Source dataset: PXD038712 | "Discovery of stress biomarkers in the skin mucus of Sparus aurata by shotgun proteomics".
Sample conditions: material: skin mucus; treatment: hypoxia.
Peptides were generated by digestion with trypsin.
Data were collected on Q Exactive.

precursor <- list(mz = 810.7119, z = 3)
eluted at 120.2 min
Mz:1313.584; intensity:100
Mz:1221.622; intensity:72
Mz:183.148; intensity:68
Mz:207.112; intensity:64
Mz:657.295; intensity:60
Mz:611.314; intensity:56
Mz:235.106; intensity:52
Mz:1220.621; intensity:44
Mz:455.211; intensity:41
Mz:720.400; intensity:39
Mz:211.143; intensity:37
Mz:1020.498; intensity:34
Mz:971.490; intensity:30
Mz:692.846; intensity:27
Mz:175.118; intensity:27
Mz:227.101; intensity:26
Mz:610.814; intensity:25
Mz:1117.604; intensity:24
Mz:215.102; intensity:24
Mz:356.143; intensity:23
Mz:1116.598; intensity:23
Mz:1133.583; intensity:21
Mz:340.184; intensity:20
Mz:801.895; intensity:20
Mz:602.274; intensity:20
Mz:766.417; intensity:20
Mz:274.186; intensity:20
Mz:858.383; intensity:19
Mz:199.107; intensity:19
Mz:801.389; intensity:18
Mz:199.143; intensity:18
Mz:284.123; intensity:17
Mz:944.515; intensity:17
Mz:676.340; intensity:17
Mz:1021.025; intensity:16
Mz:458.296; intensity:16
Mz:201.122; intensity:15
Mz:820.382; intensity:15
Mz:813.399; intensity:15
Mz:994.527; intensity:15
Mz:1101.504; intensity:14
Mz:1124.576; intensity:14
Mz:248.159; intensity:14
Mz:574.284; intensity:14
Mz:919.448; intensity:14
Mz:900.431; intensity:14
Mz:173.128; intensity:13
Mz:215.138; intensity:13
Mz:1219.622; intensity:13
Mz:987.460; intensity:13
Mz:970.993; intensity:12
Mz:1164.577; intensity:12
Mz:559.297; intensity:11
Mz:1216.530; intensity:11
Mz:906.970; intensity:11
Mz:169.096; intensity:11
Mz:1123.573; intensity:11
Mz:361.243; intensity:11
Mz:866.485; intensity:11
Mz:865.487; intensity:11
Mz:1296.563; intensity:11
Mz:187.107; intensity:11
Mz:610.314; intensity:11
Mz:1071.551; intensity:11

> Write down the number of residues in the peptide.
Residues: 21.

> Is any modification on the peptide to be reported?
Reportable modification: yes; carbamidomethylation on C17.

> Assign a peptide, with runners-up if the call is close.
1. PLEDFISDSLPDNSSHC[Carbamidomethyl]LEVR (prob. 99%)

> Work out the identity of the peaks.
175.118 = y1, 183.148 = a2, 211.143 = b2, 274.186 = y2, 340.184 = b3, 455.211 = b4, 574.284 = a5, 602.274 = b5, 657.295 = y11++, 676.340 = y5, 813.399 = y6, 858.383 = y15++, 900.431 = y7, 987.460 = y8, 1101.504 = y9, 1216.530 = y10, 1296.563 = y11-NH3, 1313.584 = y11

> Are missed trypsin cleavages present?
Missed sites: 0.

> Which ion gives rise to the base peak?
The peak at m/z 1313.584 is assigned to y11, which represents the last 11 residues (PDNSSHCLEVR), charge 1+.

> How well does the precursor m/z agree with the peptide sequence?
Theoretical m/z = 810.7129, thus error = -1.2 ppm.